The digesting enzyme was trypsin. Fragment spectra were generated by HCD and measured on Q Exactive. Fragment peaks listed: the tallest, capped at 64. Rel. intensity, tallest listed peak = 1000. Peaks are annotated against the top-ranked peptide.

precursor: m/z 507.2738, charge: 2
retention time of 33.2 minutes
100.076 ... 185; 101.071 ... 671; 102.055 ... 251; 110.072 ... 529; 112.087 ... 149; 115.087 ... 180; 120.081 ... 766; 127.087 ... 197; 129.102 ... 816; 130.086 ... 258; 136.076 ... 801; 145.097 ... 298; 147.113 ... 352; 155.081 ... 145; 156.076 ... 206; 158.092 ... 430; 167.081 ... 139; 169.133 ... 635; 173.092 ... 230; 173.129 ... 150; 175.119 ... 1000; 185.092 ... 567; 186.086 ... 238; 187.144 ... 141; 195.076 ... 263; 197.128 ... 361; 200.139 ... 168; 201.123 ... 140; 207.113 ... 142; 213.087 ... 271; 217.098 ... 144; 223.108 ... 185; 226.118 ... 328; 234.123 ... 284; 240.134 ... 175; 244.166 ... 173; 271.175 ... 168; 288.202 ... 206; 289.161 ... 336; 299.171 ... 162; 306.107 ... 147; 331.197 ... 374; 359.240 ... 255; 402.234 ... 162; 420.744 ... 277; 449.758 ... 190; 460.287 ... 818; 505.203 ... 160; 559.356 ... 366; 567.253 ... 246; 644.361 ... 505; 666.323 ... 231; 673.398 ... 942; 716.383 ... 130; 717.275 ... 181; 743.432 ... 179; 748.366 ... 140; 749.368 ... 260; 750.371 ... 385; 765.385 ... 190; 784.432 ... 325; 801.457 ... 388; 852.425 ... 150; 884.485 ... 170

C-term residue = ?
R = arginine.

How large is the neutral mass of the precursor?
M = (m/z − 1.00728) × 2 = 1012.533 Da.

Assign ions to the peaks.
101.071 [immonium Q], 112.087 [immonium R-NH3], 158.092 [y1-NH3], 175.119 [y1], 185.092 [a2], 195.076 [b2-H2O], 213.087 [b2], 271.175 [y2-NH3], 288.202 [y2], 359.240 [y3], 449.758 [y8++], 460.287 [y4], 559.356 [y5], 673.398 [y6], 784.432 [y7-NH3], 801.457 [y7]

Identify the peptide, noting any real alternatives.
{"DPQNVTALR": "confident"}

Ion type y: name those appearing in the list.
y1, y2, y3, y4, y5, y6, y7 and y8.

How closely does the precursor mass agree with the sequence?
+2.8 ppm, based on a calculated m/z of 507.2724.

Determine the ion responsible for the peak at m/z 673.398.
The identity of the m/z 673.398 peak is y6: the last 6 residues (NVTALR), charge 1+.